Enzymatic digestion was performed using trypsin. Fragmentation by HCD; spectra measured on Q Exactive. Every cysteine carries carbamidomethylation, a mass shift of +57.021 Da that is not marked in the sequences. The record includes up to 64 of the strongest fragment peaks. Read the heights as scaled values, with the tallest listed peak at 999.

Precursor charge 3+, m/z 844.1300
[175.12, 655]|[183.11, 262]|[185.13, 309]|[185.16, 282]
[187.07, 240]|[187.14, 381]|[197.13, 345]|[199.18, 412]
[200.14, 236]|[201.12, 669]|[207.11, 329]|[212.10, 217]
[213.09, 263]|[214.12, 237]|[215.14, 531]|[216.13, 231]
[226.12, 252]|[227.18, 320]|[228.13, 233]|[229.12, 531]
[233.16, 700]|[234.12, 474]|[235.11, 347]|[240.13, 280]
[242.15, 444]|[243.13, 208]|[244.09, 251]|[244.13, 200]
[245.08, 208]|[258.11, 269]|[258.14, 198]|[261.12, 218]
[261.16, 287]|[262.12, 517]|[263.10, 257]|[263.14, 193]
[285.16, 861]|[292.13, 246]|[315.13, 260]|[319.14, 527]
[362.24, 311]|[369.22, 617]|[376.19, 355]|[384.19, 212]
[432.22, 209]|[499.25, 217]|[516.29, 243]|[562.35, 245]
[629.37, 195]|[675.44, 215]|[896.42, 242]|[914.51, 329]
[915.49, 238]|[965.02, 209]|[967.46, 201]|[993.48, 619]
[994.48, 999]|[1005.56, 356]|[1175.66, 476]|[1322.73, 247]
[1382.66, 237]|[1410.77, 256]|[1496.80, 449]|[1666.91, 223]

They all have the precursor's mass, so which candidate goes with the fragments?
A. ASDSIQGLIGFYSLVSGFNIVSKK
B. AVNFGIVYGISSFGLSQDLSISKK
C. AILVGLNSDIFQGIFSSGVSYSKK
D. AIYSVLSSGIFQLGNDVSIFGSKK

B = AVNFGIVYGISSFGLSQDLSISKK.

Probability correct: 99%
Assignments: b3 at 285.16, y3 at 362.24, b4 at 432.22, y5 at 562.35, y6 at 675.44, y17^2+ at 915.49, y18^2+ at 965.02, y9 at 1005.56, y11 at 1175.66, y12 at 1322.73, y14 at 1496.80, y16 at 1666.91